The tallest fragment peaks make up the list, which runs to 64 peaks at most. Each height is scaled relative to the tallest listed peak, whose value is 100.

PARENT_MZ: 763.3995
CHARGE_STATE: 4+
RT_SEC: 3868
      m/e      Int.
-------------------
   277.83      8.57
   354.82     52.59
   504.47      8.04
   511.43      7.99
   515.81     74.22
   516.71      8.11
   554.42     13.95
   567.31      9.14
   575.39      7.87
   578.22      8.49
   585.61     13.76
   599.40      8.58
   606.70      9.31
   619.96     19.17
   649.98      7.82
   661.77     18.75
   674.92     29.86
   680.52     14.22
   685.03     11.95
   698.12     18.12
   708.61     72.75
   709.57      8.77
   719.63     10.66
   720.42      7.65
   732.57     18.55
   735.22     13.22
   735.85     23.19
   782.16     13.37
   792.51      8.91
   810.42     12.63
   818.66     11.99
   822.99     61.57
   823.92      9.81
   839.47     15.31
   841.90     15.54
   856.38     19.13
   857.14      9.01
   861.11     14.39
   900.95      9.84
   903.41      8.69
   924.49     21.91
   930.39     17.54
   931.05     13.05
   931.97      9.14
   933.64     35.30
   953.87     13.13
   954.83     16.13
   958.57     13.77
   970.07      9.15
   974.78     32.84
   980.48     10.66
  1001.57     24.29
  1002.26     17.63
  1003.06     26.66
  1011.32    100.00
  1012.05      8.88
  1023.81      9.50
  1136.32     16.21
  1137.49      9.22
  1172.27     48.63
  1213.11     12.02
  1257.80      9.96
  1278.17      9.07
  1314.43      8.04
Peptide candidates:
1. QISQQPAGPPAQQRPPPQGGPPQPGPGPQR 90%
Error: +3.1 ppm
Intensity explained: 50%
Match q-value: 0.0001
Protein match: Synapsin-1 (SYN1, P17599)
Location: 447-476
Protein's organism: Bos taurus
Observed mass: 3049.569 Da
Fragment annotation: y(5)++ = 277.83 | y(7)++ = 354.82 | y(10)++ = 515.81 | y(5) = 554.42 | b(5)-H2O = 567.31 | y(7) = 708.61 | y(7) isotope = 709.57 | b(8) = 810.42 | y(25)+++ = 822.99 | b(16)++ = 841.90 | y(18)++ = 924.49 | y(9) = 933.64 | b(18)++ = 953.87 | y(29)+++ = 974.78 | b(20)-H2O++ = 1002.26 | b(20)++ = 1011.32 | b(23)++ = 1172.27

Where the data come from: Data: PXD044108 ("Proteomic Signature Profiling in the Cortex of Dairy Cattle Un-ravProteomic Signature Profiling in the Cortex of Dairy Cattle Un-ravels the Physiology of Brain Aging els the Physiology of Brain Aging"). Species of origin: Bos taurus. Conditions of this sample: material: brain cortex; health: healthy; treatment: adult (7-12 years). The proteins had been digested by trypsin. Peptides were fragmented with CID and the spectra were recorded on LTQ Orbitrap. Low-resolution MS/MS; allow 0.5 m/z on fragment masses.